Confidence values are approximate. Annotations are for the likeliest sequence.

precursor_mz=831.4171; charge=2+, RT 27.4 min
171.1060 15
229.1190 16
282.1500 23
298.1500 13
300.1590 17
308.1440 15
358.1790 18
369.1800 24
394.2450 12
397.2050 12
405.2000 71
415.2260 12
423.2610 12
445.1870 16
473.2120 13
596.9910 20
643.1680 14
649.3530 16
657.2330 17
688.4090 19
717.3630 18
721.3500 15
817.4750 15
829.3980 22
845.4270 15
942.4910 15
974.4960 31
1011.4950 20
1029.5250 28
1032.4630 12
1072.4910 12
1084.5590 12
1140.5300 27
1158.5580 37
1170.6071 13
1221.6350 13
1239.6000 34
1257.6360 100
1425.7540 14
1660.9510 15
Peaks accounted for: {"308.1440": "y3 +TTS", "405.2000": "y4 +P", "282.1500": "b3 +SPP", "829.3980": "b8", "1029.5250": "b10 +TV", "1158.5580": "b11 +E", "1257.6360": "b12 +V", "1011.4950": "b10-H2O", "358.1790": "int PPY"}
Ranked matches:
1) SPPPYSSITVEVPTTS 0.90
PTMs: none; Theoretical neutral mass: 1660.8196 Da; Backbone bonds with an ion: 6 of 15; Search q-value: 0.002; Source protein: NEDD4 family-interacting protein 2 (NDFIP2, Q9NV92); Residues: 147-162; Taxon: Homo sapiens; Neutral mass: 1660.820 Da

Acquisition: The sample was obtained from Homo sapiens. Experimental condition: run type: fraction series; strain: IHW09052; material: HLA-homozygous B lymphoblastoid cells; medium: RPMI with 15% fetal bovine serum and sodium pyruvate; extract: HLA-DQ-bound peptides (SPVL3 antibody affinity eluate); fraction: RP-HPLC fraction 21. Sample preparation did not include digestion with a protease. Instrument: TripleTOF 5600.